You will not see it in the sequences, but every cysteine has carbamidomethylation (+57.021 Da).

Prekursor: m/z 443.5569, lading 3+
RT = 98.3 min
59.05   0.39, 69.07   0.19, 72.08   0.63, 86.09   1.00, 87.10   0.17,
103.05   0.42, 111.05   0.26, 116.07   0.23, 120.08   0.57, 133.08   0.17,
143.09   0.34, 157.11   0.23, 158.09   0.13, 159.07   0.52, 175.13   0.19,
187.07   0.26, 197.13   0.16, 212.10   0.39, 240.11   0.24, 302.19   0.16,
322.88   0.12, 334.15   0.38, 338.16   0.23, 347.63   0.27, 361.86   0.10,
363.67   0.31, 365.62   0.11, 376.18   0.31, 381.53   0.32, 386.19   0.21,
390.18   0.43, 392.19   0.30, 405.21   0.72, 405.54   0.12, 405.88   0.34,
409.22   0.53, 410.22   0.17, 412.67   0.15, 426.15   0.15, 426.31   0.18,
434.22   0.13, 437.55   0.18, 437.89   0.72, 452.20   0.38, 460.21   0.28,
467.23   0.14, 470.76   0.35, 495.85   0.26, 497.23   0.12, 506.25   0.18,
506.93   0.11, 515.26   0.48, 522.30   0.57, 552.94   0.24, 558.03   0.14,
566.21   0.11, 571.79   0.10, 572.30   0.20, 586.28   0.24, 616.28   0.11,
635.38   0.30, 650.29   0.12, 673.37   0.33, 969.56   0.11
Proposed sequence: DALVEQILSFR plus a calcium ion in place of two protons (+37.947 Da), site not determined
Match confidence: strong
From protein: Ester cyclase (HFX_2752, I3R869); Protein positions: 55-65; Taxon: Haloferax mediterranei; Precursor neutral mass: 1327.649 Da
Annotated peaks:
59.05   0.39 (?), 69.07   0.19 (?), 72.08   0.63 (imm(V)), 86.09   1.00 (imm(L/I)), 87.10   0.17 (imm(L/I) M+1),
103.05   0.42 (?), 111.05   0.26 (?), 116.07   0.23 (?), 120.08   0.57 (imm(F)), 133.08   0.17 (?),
143.09   0.34 (?), 157.11   0.23 (?), 158.09   0.13 (y1-NH3+), 159.07   0.52 (a2+), 175.13   0.19 (?),
187.07   0.26 (b2+), 197.13   0.16 (?), 212.10   0.39 (?), 240.11   0.24 (?), 302.19   0.16 (?),
322.88   0.12 (?), 334.15   0.38 (?), 338.16   0.23 (?), 347.63   0.27 (?), 361.86   0.10 (?),
363.67   0.31 (?), 365.62   0.11 (?), 376.18   0.31 (?), 381.53   0.32 (y9+++), 386.19   0.21 (?),
390.18   0.43 (?), 392.19   0.30 (y3-NH3+), 405.21   0.72 (y10+++), 405.54   0.12 (?), 405.88   0.34 (?),
409.22   0.53 (y3+), 410.22   0.17 (?), 412.67   0.15 (?), 426.15   0.15 (?), 426.31   0.18 (?),
434.22   0.13 (?), 437.55   0.18 (p-H2O+++), 437.89   0.72 (p-NH3+++), 452.20   0.38 (?), 460.21   0.28 (?),
467.23   0.14 (?), 470.76   0.35 (?), 495.85   0.26 (?), 497.23   0.12 (?), 506.25   0.18 (y8-H2O++),
506.93   0.11 (?), 515.26   0.48 (y8++), 522.30   0.57 (y4+), 552.94   0.24 (?), 558.03   0.14 (?),
566.21   0.11 (b5+), 571.79   0.10 (y9++), 572.30   0.20 (?), 586.28   0.24 (?), 616.28   0.11 (?),
635.38   0.30 (y5+), 650.29   0.12 (?), 673.37   0.33 (?), 969.56   0.11 (?)

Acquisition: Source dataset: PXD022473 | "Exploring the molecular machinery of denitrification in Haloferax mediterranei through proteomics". The sample material stems from Haloferax mediterranei ATCC 33500. The sample: strain: R-4 (ATCC 33500); material: membrane fraction (detergent micelles); genotype: wild type; treatment: anaerobic with 50 mM nitrate (denitrifying); time: 6 days anaerobic incubation; medium: 20% salt water with 0.5% yeast extract; extract: Triton X-100 solubilised membrane proteins; method: reversed-phase peptide LC, positive ESI QTOF, Auto MS/MS. The protease used was trypsin. Fragmentation used: CID.